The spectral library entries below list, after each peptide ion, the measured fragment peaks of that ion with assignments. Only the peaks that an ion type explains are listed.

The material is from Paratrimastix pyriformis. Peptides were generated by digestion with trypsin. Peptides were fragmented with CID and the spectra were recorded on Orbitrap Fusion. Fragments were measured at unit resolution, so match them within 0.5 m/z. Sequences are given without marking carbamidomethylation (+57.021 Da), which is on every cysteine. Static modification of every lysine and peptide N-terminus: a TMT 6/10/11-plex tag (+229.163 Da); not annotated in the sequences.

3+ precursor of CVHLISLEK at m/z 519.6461
313.66 59 b3²⁺
370.27 100 b4²⁺
376.30 25 y1
377.23 3 y1 isotope
390.26 3 b1
409.90 3 y5²⁺
426.77 71 b5²⁺
461.31 60 a2
466.41 3 y6²⁺
470.32 45 b6²⁺
487.36 5 y2-H2O
488.19 2 y2-H2O isotope
489.21 7 b2
505.44 58 y2
513.72 14 p-H2O³⁺
591.44 27 b8²⁺
618.44 25 y3
619.55 2 y3 isotope
626.26 23 b3
627.23 4 b3 isotope
687.42 5 y4-H2O
705.54 91 y4
739.37 9 b4
740.45 1 b4 isotope
818.70 25 y5
852.52 2 b5
931.78 2 y6
Confidence: 0.99

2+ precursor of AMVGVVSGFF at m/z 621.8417
313.20 16 y2
370.21 6 y3
456.92 100 y4
457.96 4 y4 isotope
538.50 5 y5-H2O
556.36 23 y5
612.79 14 p-H2O²⁺
687.38 28 b5
786.57 52 b6
930.58 54 b8
931.52 3 b8 isotope
1077.62 2 b9
Confidence: 0.99